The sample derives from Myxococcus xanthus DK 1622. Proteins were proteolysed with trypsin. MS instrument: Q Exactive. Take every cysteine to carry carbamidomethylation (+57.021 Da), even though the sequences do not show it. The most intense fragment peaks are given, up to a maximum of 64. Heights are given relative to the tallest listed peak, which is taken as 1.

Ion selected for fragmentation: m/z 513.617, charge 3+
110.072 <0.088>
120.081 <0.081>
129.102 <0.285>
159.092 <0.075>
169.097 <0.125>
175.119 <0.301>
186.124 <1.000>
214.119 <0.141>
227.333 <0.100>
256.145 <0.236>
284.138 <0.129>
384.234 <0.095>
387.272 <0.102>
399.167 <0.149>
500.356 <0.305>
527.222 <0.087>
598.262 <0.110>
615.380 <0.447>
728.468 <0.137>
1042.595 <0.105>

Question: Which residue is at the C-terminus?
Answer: Arginine [R].

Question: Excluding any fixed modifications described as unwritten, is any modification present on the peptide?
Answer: No, nothing to report.

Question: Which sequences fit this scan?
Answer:
1. NVPWDQALDLVLR (99%)

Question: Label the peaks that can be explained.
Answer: 159.09 (imm W), 175.12 (y1), 186.12 (a2), 214.12 (b2), 256.15 (PW-CO internal), 284.14 (PW internal), 387.27 (y3), 399.17 (PWD internal), 500.36 (y4), 527.22 (PWDQ internal), 598.26 (PWDQA internal), 615.38 (y5), 728.47 (y6), 1042.60 (y9)

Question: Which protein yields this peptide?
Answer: Type IV pilus secretin PilQ (pilQ, Q1D0B4), residues 522 to 534.

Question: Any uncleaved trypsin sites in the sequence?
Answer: None present.

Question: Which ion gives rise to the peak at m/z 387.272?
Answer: What appears at m/z 387.272 is y3, namely the last 3 residues (VLR), charge 1+.

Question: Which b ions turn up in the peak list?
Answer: b2.